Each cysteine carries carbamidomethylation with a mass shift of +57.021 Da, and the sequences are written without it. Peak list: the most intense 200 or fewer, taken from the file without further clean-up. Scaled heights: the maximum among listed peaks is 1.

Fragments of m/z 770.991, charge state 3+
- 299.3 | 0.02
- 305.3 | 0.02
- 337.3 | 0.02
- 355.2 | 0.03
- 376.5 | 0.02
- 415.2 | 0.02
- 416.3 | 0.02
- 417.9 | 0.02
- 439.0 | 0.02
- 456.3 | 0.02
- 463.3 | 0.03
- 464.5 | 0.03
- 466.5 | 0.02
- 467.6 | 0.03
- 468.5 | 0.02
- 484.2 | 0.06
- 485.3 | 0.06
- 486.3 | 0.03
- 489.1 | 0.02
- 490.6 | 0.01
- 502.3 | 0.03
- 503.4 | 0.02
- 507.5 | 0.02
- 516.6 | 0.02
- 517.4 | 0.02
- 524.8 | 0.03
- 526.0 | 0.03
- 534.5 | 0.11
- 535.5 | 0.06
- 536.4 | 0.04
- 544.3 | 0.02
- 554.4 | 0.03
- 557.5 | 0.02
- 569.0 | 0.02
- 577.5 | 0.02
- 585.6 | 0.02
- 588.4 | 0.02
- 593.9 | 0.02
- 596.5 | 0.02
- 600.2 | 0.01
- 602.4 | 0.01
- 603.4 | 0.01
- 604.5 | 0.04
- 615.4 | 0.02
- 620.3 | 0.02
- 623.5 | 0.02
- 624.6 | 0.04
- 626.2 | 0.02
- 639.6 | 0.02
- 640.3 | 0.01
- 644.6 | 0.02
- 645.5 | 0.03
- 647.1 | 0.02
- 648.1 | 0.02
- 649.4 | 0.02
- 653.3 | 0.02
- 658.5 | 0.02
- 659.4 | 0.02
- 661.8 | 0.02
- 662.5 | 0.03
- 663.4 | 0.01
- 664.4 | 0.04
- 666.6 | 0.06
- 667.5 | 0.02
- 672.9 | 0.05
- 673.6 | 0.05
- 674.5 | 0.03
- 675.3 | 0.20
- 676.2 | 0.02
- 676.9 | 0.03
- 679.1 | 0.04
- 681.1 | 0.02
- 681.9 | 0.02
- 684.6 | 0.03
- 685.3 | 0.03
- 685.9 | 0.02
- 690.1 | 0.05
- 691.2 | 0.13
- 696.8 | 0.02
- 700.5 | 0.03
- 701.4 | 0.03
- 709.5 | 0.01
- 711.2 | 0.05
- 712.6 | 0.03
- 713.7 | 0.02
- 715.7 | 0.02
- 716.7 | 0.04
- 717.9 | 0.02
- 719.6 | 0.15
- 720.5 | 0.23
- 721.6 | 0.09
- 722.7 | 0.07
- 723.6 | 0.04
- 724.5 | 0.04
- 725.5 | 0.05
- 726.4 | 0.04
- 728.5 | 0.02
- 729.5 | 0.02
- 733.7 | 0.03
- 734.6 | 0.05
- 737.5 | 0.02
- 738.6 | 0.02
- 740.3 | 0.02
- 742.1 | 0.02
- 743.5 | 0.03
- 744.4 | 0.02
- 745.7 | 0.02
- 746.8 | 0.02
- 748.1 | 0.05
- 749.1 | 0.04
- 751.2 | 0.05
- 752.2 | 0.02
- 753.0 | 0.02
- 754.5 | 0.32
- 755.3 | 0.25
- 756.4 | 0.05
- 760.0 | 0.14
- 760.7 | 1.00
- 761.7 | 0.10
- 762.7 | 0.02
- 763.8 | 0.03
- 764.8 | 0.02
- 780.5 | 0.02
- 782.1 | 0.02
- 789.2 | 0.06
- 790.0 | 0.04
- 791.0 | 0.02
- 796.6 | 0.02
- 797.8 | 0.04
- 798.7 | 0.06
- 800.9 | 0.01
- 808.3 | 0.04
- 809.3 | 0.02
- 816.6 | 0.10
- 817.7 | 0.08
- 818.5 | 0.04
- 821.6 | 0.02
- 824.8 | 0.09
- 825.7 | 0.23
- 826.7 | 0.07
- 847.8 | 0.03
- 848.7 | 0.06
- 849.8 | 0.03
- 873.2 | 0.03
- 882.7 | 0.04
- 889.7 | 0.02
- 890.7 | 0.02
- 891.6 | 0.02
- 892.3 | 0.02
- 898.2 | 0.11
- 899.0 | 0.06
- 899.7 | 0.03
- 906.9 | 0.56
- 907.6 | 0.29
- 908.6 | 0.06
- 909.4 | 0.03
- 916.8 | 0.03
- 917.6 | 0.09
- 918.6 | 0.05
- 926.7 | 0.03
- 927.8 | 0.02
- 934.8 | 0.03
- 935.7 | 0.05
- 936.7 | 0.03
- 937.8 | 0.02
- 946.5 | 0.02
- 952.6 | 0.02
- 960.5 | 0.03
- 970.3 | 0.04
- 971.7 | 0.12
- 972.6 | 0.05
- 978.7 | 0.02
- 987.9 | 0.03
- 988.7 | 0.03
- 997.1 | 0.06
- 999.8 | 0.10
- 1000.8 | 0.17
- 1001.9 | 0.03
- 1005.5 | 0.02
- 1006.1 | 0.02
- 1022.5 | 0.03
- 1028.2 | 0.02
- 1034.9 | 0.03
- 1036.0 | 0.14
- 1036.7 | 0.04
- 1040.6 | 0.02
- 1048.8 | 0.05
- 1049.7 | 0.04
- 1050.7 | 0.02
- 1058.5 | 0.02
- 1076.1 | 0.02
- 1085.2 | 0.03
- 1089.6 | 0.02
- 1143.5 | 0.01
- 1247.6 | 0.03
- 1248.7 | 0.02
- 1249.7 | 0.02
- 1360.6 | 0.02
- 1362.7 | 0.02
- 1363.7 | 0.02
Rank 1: EDAGE(me)YECHASNSQGQASASAK (25%); ED(me)AGEYECHASNSQGQASASAK (5%); E(me)DAGEYECHASNSQGQASASAK (5%)
These differ only in where the modification sits.
What each peak is for the leading candidate:
mz,ion
463.3,y5
534.5,y6
719.6,y8
808.3,b7
809.3,b7 iso1
816.6,b15-18^2+ or y16^2+
825.7,b15^2+
898.2,y17^2+

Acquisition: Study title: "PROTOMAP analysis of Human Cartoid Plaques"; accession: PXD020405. The sample comes from Homo sapiens. The sample: material: carotid atherosclerotic plaque tissue; clinical group: carotid atherosclerosis; method: SDS-PAGE in-gel tryptic digest, label-free LC-MS/MS; fraction: gel band 15. Proteolysis was carried out with trypsin. Fragmented using CID. Expect fragment mass errors of up to 0.5 m/z.